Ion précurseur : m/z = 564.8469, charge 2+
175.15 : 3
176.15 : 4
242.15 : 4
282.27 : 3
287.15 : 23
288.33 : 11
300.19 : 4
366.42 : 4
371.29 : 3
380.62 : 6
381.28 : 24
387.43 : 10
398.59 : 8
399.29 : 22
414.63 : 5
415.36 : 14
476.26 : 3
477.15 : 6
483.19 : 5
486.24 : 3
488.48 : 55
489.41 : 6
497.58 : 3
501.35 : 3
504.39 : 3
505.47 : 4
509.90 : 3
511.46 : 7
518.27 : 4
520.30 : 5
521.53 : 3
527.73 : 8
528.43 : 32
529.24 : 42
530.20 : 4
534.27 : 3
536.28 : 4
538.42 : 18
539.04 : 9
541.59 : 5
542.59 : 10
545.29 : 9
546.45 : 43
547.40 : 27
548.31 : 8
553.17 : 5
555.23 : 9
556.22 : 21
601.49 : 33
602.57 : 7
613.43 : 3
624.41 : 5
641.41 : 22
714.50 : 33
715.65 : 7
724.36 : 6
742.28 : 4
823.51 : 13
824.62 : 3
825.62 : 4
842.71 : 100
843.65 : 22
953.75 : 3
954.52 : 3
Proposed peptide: (+57.02)-TQQLITVLR
How sure: favoured
Precursor neutral mass: 1127.679 Da
Peak assignments: 175.15 y1, 287.15 b2, 288.33 y2, 387.43 y3, 415.36 b3, 488.48 y4, 489.41 y4 iso1, 511.46 b4-NH3, 528.43 b4, 556.22 precursor-H2O++, 601.49 y5, 602.57 y5 iso1, 624.41 b5-NH3, 641.41 b5, 714.50 y6, 715.65 y6 iso1, 823.51 b7-H2O, 825.62 y7-NH3, 842.71 y7, 843.65 y7 iso1, 953.75 y8-NH3

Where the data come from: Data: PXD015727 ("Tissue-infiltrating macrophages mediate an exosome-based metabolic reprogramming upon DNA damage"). Sample organism: Mus musculus. Sample conditions: run type: fraction series; material: bone marrow-derived macrophage conditioned medium; medium: serum-free medium; time: 24 hours culture; extract: SDS-PAGE gel slices, in-gel trypsin digest. Digestion protease: trypsin. Measurements were performed with LTQ Orbitrap as the instrument. Low-resolution MS/MS; allow 0.5 m/z on fragment masses.